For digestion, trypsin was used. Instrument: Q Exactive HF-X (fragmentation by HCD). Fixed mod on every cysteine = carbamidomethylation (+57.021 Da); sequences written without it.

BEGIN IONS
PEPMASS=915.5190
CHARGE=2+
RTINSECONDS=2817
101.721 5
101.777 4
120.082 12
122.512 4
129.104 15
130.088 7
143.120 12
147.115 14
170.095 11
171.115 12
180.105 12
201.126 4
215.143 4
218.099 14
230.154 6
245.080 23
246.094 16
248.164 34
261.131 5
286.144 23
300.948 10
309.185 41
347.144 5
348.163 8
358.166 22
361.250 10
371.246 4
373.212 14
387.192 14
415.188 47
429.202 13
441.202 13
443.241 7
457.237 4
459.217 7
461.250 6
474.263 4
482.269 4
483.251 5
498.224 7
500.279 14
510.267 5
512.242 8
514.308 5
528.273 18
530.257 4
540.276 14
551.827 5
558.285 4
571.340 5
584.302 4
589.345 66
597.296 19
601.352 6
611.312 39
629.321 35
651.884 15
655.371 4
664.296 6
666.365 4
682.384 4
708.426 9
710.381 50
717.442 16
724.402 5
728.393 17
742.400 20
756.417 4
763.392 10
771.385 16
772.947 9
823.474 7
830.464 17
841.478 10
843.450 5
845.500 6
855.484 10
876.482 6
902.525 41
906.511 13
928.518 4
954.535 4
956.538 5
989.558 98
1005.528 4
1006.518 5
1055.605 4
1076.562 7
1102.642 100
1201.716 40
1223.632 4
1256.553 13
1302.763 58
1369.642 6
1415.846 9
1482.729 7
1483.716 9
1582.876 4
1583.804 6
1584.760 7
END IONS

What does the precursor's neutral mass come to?
With 1.00728 as the proton mass, (m/z − 1.00728) × 2 = 1829.023 Da.

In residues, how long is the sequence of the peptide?
It contains 17 residues.

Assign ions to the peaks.
129.104 y1-H2O; 130.088 y1-NH3; 143.120 a2; 147.115 y1; 171.115 b2; 201.126 internal TV; 215.143 internal LT; 230.154 y2-H2O; 245.080 internal DE; 248.164 y2; 286.144 b3; 358.166 internal DEL; 361.250 y3; 387.192 a4; 415.188 b4; 443.241 internal PMIT; 457.237 internal VDEL; 459.217 internal DELT; 500.279 a5; 510.267 b5-H2O; 528.273 b5; 551.827 y10²⁺; 571.340 y5-H2O; 589.345 y5; 611.312 b6-H2O; 629.321 b6; 651.884 y12²⁺; 708.426 y13²⁺; 710.381 b7-H2O; 717.442 y6; 728.393 b7; 772.947 y14²⁺; 823.474 b8-H2O; 830.464 y15²⁺; 841.478 b8; 845.500 y7; 902.525 y8; 906.511 p-H2O²⁺; 928.518 b9; 989.558 y9; 1102.642 y10; 1201.716 y11; 1302.763 y12; 1415.846 y13; 1582.876 b15

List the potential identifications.
AVDELTVISGQKPMITK (firm)
Further peaks fit a co-eluting peptide: NMTGSDFAEITSTTPEK, 2+, precursor 914.93. Ions: 246.094 b2; 347.144 b3; 373.212 y3; 474.263 y4; 763.392 y7; 876.482 y8; 1005.528 y9; 1076.562 y10; 1223.632 y11